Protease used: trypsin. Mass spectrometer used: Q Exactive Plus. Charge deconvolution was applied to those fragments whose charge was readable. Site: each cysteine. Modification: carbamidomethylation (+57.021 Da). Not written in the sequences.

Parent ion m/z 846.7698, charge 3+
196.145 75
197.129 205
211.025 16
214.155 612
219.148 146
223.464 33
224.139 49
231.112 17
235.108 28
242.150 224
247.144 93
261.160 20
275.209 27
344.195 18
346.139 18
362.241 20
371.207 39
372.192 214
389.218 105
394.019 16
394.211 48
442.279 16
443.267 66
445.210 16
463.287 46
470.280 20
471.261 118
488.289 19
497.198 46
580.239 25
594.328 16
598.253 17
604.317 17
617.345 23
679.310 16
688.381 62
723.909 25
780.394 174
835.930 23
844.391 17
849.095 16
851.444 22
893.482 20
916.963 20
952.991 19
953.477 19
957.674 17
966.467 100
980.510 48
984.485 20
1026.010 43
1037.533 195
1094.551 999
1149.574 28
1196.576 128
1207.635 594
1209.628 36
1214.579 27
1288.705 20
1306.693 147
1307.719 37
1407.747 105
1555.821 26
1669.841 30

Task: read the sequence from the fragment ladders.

Precursor m/z 846.7698, charge 3+, neutral mass 2537.288 Da.

y series from the C-terminal end, starting value H2O + H+ (19.018):
y2 275.209: +256.191 = tentatively K + K
y3 362.241: +87.032 = S
y4 463.287: +101.046 = T
y5 594.328: +131.041 = M
y? 780.394: +186.066 = possibly W, or A + D, or E + G (order not shown)
y? 893.482: +113.088 = L/I
y? 980.510: +87.028 = S
y? 1037.533: +57.023 = G
y? 1094.551: +57.018 = G
y? 1207.635: +113.084 = L/I
y? 1306.693: +99.058 = V
y? 1407.747: +101.054 = T
y? 1669.841: +262.094 = possibly D + F, or M + M (order not shown)
End of the y ladder to MH+: 868.45 = a gap, not read here

In the b series, reading runs from the N-terminus and begins at a proton (1.007):
b2 242.150: +241.143 = possibly L/I + Q (order not shown)
b3 389.218: +147.068 = F
b4 488.289: +99.071 = V
b? 984.485: +496.196 = a gap, not read here

Across the two ladders, b 488.289 to the complement of y 1669.841: 381.17 = a gap, not read here
Across the two ladders, b 984.485 to the complement of y 1669.841: 115.02 = D
Across the two ladders, b 984.485 to the complement of y 1407.747: 147.07 = F

Sequence with mass gaps: {241.143}FV{381.17}DFTVLGGSL{186.066}MTS{256.191}. L stands for leucine or isoleucine, which have the same mass.

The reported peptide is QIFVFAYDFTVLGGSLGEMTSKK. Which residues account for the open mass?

- QI: calculated 241.143, observed 241.143
- FAY: calculated 381.169, observed 381.17
- GE: calculated 186.064, observed 186.066
- KK: calculated 256.190, observed 256.191
The whole peptide comes to 2537.288 Da, against 2537.288 measured.

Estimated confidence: very high
Interpreted peaks: [(275.209, "y2+"), (362.241, "y3+"), (463.287, "y4+"), (594.328, "y5+"), (780.394, "y7+"), (893.482, "y8+"), (980.510, "y9+"), (1037.533, "y10+"), (1094.551, "y11+"), (1207.635, "y12+"), (604.317, "y12++"), (1306.693, "y13+"), (1407.747, "y14+"), (1669.841, "y16+"), (916.963, "y17++"), (1026.010, "y19++"), (242.150, "b2+"), (389.218, "b3+"), (488.289, "b4+"), (984.485, "b8+"), (1196.576, "b22++"), (1288.705, "y13-H2O+"), (224.139, "b2-H2O+"), (371.207, "b3-H2O+"), (372.192, "b3-NH3+"), (470.280, "b4-H2O+"), (471.261, "b4-NH3+"), (617.345, "b5-H2O+"), (688.381, "b6-H2O+"), (851.444, "b7-H2O+"), (966.467, "b8-H2O+"), (1214.579, "b10-H2O+"), (214.155, "a2+"), (219.148, "internal FV-CO"), (235.108, "internal AY"), (247.144, "internal FV"), (261.160, "internal IF"), (394.211, "internal FVF")]